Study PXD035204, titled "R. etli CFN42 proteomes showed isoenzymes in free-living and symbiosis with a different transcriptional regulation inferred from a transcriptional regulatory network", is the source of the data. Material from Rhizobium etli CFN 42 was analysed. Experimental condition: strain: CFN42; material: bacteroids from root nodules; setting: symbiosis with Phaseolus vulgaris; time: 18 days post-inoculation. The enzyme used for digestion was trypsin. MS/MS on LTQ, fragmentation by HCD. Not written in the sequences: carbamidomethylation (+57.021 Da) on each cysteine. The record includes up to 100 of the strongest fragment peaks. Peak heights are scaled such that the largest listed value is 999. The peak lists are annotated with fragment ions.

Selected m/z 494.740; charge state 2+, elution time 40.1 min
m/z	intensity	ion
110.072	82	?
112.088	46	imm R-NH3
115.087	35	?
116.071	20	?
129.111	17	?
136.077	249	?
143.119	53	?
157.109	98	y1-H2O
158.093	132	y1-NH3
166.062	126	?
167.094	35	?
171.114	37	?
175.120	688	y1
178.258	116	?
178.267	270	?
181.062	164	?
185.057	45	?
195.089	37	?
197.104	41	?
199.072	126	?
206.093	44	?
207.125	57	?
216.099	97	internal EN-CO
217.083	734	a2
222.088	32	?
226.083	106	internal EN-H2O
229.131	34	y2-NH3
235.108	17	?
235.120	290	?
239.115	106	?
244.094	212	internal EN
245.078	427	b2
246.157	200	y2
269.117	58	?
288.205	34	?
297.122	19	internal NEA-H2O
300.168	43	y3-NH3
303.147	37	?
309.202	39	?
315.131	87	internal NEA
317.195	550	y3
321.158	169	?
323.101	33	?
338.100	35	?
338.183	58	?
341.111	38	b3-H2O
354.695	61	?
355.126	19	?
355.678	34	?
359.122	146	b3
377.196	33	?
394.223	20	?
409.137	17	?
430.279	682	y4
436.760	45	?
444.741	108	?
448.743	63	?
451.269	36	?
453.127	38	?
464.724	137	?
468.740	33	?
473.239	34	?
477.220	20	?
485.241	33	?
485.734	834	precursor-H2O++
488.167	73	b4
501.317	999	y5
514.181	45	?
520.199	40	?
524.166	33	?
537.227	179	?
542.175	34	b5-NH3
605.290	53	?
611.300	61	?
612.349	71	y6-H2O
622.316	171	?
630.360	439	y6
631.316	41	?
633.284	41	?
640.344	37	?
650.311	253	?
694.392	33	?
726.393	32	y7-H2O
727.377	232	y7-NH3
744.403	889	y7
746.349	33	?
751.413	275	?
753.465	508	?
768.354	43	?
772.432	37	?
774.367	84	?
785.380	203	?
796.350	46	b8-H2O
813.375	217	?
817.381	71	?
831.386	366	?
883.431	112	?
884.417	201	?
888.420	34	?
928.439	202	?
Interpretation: DENEALAAR
Probability: 0.99
Alternative assignments: -
Modifications: none
Formula: C39H65N13O17
Calculated monoisotopic mass: 987.4621 Da
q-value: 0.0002
Protein match: Hypothetical conserved protein (RHE_CH03017, Q2K5V2)
Residues: 65-73
Measured neutral mass: 987.465 Da
Order not shown by the fragments: D1-E2
Probably mixed in: RGYCIYR/2 at m/z 494.25, with y2 338.183, b3 377.196, y3 451.269, b4 537.227, y4 611.300, b5 650.311, y5 774.367, b6 813.375, y6 831.386